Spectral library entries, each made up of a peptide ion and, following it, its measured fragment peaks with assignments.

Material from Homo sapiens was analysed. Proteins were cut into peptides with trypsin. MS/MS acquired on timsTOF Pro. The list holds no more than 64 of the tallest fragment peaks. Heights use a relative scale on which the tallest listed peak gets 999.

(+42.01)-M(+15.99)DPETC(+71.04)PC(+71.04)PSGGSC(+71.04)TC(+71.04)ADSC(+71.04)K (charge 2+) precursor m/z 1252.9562
286.125 47
311.148 53
314.128 36
321.161 52 y2
408.193 178 y3
415.184 126
425.164 94
523.220 210 y4
531.174 93 b4
594.260 130 y5
604.229 70 a5
614.215 216 b5-H2O
632.224 236 b5
634.222 73
649.254 60
683.234 260
685.246 67
702.244 83
731.273 51
734.241 47
760.269 77
768.305 491 y6
769.296 36
771.303 40
773.292 76 internal PETC(+71.04)PC(+71.04)
778.274 202 a6
788.256 607 b6-H2O
806.265 249 b6
808.269 47
850.335 54 y15++
852.332 46 y7-NH3
869.334 89
869.360 63 y7
871.337 46
939.344 38
939.373 50
979.363 36 y17-NH3++
1041.007 35
1043.392 36 y8
1077.359 180 b8
1100.888 35
1102.359 46
1102.443 39
1150.926 63
1159.945 161
1191.955 38
1193.416 43
1193.573 43
1221.953 57
1235.956 44
1243.452 39 b10-H2O
1243.964 114 parent-H2O++
1292.443 56
1428.552 421 y13
1430.646 37
1699.655 97 y15
1873.696 282 y16
1974.727 313 y17
2200.839 480 y19
2315.868 553 y20
2487.910 999
2504.127 52
2504.910 751 parent
2506.009 138
Probability correct: 99%

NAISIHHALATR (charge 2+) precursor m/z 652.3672
229.118 17
254.155 14
276.163 14 y2
277.164 20
286.165 15
299.170 29 b3
304.141 14
320.179 29
338.178 15
347.204 37 y3
368.194 108 b4-H2O
386.204 77 b4
391.203 17
403.217 30 y7++
403.730 57
407.175 15
460.286 64 y4
481.276 24 b5-H2O
489.270 16
503.285 90 y9++
528.785 18
530.283 17
531.328 154 y5
543.782 16
552.770 16
556.305 15 b11-H2O++
559.825 116 y10++
586.833 15 y11-NH3++
591.324 22
595.344 51 y11++
600.326 31
600.342 32
600.359 14
601.377 15
601.835 16
605.296 17
608.357 37
609.762 15
626.320 37
634.848 35
636.347 122 b6
643.359 35 parent-H2O++
643.808 25
659.367 23
668.385 512 y6
716.416 25
773.408 41 b7
788.428 18 y7-NH3
805.442 432 y7
844.446 22 b8
918.524 111 y8
922.418 17
957.517 32 b9
975.499 18
988.539 43 y9-NH3
1001.507 15
1005.555 396 y9
1016.544 19
1028.562 17 b10
1074.553 16
1118.631 59 y10
1190.686 67
1286.706 175
1303.725 999 parent
Probability correct: 99%

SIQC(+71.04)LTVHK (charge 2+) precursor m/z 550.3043
237.135 34 internal VH
266.162 118 y2-H2O
284.173 213 y2
285.102 33
286.088 45
311.174 33 b3-H2O
329.183 79 b3
338.185 54 internal TVH
371.176 113 internal C(+71.04)LT-H2O
383.242 157 y3
389.184 40 internal C(+71.04)LT
399.170 51
416.199 44 internal IQC(+71.04)
423.273 35
432.231 66
451.255 62
469.279 33
470.247 47
482.208 74
484.289 383 y4
485.217 40 b4-H2O
488.261 40
499.234 81
500.220 92
503.226 55 b4
511.292 32
517.247 64 internal QC(+71.04)LT
553.276 30
579.358 59 y5-H2O
581.286 46
597.321 35
597.373 356 y5
598.302 139 b5-H2O
616.311 46 b5
625.316 91
640.315 43
644.325 31
681.326 45
699.353 33 b6-H2O
708.345 32
718.863 39
735.357 30
736.350 86
742.364 62
753.363 163
753.405 100 y6-H2O
771.381 70
771.417 999 y6
777.420 30
794.454 31
827.376 32
852.407 31
864.451 92
881.460 544
881.465 110 y7-H2O
882.453 864 y7-NH3
899.474 935 y7
899.481 98
953.488 74 b8
1012.562 72 y8
1018.527 36
1063.558 66
1098.484 30
1099.598 224 parent
Probability correct: 99%